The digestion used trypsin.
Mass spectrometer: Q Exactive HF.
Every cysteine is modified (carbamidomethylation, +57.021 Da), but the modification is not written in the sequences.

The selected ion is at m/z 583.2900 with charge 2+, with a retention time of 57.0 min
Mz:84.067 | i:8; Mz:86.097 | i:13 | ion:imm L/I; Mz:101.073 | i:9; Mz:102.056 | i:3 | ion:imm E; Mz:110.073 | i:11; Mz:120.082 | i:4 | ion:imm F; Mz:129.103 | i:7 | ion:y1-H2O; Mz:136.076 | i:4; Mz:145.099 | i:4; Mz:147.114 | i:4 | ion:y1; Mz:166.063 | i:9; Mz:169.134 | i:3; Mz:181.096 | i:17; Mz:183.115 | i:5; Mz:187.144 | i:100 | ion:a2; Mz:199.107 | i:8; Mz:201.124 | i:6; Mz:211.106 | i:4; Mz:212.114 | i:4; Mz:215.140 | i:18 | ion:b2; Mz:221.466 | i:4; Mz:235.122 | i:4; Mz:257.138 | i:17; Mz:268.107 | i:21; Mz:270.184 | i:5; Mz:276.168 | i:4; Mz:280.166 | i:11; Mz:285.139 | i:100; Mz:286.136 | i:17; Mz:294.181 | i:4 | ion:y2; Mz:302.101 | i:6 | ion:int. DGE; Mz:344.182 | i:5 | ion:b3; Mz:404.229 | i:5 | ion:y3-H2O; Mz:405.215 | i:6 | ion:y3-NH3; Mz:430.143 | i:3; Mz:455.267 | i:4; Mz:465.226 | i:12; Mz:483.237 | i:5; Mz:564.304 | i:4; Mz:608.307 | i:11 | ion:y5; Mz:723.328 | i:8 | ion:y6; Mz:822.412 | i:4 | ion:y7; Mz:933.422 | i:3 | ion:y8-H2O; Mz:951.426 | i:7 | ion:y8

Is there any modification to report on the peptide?
No, none.

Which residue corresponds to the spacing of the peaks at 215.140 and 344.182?
With a residue mass of 129.043, glutamate (E) matches the gap of 129.042.

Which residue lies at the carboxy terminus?
Lysine, written K.

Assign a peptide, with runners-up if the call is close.
1. TIEVDGEQFK [99%]

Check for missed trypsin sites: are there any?
Zero missed sites.

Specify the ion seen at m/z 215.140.
The peak at m/z 215.140 comes from b2, that is, the first 2 residues (TI), charge 1+.